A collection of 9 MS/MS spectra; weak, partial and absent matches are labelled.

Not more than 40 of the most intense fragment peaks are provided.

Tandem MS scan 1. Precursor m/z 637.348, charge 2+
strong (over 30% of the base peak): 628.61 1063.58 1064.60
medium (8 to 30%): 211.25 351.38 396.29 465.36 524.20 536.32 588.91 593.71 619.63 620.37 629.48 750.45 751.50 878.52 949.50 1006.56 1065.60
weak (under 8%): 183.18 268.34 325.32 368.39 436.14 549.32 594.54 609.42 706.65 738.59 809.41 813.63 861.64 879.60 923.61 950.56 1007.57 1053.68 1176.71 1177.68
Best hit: no confident match

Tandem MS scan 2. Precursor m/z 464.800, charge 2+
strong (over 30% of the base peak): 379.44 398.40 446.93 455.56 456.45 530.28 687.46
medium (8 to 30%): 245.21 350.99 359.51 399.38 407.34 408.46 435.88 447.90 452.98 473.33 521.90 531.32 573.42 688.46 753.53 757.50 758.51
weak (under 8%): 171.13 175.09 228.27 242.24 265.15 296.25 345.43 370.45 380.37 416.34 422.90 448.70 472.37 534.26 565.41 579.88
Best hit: IKNTLIAR
Match probability: 95%
Ions assigned: 455.56 prec-H2O(2+), 687.46 y6, 408.46 y7(2+), 688.46 y6 iso1, 359.51 y3, 573.42 y5, 242.24 b2, 228.27 y2-H2O, 175.09 y1, 472.37 y4

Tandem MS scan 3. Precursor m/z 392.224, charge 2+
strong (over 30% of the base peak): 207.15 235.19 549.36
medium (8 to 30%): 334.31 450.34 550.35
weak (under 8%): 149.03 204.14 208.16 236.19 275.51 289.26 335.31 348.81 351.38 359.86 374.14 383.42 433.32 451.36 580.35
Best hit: SFVVFGK
Match probability: 70%
Also possible: AYVVFGK (15%); anything else (15%)
More than one sequence is compatible with the scan.
Ions assigned for the first candidate: 549.36 y5, 207.15 a2, 235.19 b2, 550.35 y5 iso1, 450.34 y4, 334.31 b3, 451.36 y4 iso1, 351.38 y3, 383.42 prec-H2O(2+), 580.35 b5

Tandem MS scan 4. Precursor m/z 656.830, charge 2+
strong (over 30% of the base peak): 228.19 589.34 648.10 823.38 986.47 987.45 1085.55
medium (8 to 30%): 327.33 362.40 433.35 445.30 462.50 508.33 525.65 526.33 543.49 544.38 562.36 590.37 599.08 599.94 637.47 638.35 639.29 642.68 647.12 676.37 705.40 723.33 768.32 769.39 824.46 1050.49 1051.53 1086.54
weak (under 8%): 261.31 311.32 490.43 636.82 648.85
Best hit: no peptide assigned

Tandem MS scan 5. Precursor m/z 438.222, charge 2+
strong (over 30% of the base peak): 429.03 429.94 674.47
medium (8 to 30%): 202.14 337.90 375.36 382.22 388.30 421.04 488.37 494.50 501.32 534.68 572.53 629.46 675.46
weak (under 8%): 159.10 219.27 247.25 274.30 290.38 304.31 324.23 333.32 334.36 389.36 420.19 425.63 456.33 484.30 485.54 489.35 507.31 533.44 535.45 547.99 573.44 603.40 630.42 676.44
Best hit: SNWIAER
Match probability: 55%
Also possible: anything else (45%)
Ions assigned: 429.03 prec-H2O(2+), 674.47 y5, 375.36 y3, 572.53 b5, 488.37 y4, 388.30 b3, 202.14 b2, 675.46 y5 iso1, 501.32 b4, 337.90 y5(2+), 484.30 b4-NH3, 304.31 y2, 489.35 y4 iso1, 573.44 b5 iso1, 389.36 b3 iso1, 159.10 imm W

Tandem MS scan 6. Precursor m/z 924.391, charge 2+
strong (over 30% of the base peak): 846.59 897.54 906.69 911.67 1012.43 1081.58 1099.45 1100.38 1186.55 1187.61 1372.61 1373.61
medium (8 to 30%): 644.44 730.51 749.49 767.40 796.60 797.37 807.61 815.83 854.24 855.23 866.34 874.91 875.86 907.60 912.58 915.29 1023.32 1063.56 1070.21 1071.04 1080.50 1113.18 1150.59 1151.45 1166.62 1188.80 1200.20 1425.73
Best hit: unidentified

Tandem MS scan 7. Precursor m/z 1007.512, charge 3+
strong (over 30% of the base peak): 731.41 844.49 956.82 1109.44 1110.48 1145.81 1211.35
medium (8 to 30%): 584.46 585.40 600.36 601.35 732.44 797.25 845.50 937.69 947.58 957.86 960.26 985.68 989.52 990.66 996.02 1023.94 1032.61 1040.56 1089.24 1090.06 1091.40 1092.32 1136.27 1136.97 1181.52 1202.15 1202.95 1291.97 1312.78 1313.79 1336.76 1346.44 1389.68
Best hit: not identified

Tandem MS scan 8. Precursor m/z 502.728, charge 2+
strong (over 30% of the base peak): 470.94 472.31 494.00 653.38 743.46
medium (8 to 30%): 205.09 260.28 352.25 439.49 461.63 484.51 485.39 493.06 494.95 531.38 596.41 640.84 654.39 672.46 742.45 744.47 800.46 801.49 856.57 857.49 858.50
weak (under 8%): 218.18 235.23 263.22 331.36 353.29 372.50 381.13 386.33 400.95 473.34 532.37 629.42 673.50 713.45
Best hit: unknown

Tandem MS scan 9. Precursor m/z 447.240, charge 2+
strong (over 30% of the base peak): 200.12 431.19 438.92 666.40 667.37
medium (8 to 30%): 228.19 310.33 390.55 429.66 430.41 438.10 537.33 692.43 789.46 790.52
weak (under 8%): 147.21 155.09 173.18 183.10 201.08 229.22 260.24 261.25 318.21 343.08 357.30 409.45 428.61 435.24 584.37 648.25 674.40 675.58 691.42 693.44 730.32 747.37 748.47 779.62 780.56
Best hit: NLEQVYK
Match probability: 90%
Ions assigned: 666.40 y5, 667.37 y5 iso1, 200.12 a2, 228.19 b2, 438.10 prec-H2O(2+), 310.33 y2, 537.33 y4, 390.55 y6(2+), 584.37 b5, 779.62 y6, 730.32 b6-NH3, 147.21 y1, 747.37 b6, 357.30 b3

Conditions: Species listed for the study: Bathymodiolus thermophilus and Bathymodiolus azoricus. Sample details: material: gill tissue. The peptides result from digestion with trypsin. MS2 resolution: low (0.5 m/z tolerance).